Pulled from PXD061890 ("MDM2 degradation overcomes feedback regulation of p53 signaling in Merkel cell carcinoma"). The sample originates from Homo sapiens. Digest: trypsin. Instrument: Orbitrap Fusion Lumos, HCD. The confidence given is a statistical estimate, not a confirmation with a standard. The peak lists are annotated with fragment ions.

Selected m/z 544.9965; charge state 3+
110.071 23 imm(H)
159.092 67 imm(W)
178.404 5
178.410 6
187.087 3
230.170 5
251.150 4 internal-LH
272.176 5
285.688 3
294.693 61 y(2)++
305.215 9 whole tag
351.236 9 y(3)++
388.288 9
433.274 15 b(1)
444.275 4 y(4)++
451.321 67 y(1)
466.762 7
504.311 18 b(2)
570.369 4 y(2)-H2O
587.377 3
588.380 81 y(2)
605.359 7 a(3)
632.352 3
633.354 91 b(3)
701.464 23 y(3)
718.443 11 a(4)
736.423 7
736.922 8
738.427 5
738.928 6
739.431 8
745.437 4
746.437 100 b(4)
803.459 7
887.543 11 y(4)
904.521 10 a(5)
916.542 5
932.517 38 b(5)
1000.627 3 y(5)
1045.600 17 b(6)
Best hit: (+304.21)-QAEIWLHK(+304.21) - 0.99
Modified residues: a TMTpro tag on the N-terminus and a TMTpro tag on K8
Calculated monoisotopic mass: 1631.9645 Da
Cleavages seen: 7 of 7
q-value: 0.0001
Protein: Elongation factor Ts, mitochondrial (TSFM, P43897)
Position in protein: 77-84
Residues the ladder does not order: none